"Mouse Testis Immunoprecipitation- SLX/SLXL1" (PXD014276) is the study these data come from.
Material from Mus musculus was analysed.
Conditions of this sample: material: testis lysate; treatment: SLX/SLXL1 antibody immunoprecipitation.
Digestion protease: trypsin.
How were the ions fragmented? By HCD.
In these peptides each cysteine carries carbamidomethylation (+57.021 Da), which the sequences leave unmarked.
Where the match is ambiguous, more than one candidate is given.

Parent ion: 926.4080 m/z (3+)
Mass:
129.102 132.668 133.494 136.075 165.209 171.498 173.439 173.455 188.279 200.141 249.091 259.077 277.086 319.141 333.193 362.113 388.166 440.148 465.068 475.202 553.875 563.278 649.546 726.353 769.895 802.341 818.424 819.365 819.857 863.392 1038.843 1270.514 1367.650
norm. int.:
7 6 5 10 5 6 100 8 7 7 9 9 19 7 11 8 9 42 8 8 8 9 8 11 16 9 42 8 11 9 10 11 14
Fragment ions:
333.19	y2
563.28	y4
726.35	y5
863.39	y6
819.37	y13^2+
277.09	b2
440.15	b3
129.10	y1-H2O
259.08	b2-H2O
249.09	a2
362.11	int. SCN
388.17	int. CNI
475.20	int. LSCN
136.08	immonium Y
Peptide candidates:
- M[Oxidation]EYLSCNILN[Deamidated]GNTQQMHYTEWK (likely)
- M[Oxidation]EYLSCNILNGN[Deamidated]TQQMHYTEWK (long shot)
- M[Oxidation]EYLSCN[Deamidated]ILNGNTQQMHYTEWK (long shot)